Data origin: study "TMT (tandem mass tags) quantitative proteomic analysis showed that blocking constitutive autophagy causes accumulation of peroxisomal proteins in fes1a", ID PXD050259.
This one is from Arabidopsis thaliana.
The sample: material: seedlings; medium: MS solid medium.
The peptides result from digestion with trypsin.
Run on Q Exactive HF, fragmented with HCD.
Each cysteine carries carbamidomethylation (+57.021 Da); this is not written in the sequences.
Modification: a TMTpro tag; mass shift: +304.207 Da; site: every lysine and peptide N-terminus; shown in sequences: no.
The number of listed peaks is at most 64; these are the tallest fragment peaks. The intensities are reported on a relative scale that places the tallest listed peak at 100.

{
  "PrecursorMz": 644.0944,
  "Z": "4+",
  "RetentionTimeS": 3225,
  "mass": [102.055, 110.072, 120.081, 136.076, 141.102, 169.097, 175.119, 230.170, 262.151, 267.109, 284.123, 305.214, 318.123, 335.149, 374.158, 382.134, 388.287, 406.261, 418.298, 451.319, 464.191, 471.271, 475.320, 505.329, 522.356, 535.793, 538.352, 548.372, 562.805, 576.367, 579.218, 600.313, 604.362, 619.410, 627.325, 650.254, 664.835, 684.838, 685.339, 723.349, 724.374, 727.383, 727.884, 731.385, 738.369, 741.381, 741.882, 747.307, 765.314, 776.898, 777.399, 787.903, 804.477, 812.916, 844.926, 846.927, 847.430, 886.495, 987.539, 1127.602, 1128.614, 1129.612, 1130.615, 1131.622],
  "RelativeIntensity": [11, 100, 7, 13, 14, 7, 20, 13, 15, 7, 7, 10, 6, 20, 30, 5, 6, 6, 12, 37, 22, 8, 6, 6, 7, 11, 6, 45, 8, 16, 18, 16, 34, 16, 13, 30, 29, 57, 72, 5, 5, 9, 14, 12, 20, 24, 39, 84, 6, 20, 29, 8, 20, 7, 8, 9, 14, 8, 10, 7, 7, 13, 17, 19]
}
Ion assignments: 102.06: immonium E; 110.07: immonium H; 120.08: immonium F; 305.21: cleaved tag; 382.13: int DHE; 406.26: b1; 451.32: y1; 471.27: b6^2; 505.33: b2; 535.79: b7^2; 548.37: y2; 576.37: b3; 600.31: b8^2; 619.41: y3; 664.84: b9^2; 738.37: b10^2; 787.90: b11^2; 804.48: b5; 844.93: b12^2
Assignment: TVALDHEEEFVNHEAPK, probability 0.99
Elemental formula: C102[13C]14H179N25[15N]4O36
Matched intensity: 32%
Neutral mass: 2572.348 Da
Probable co-eluting peptide: IGEPGQTHEDLAASLPADECR [z=4] - 175.12: y1; 335.15: y2; 464.19: y3; 475.32: b2; 579.22: y4; 604.36: b3; 650.25: y5; 747.31: y6; 886.50: b6; 987.54: b7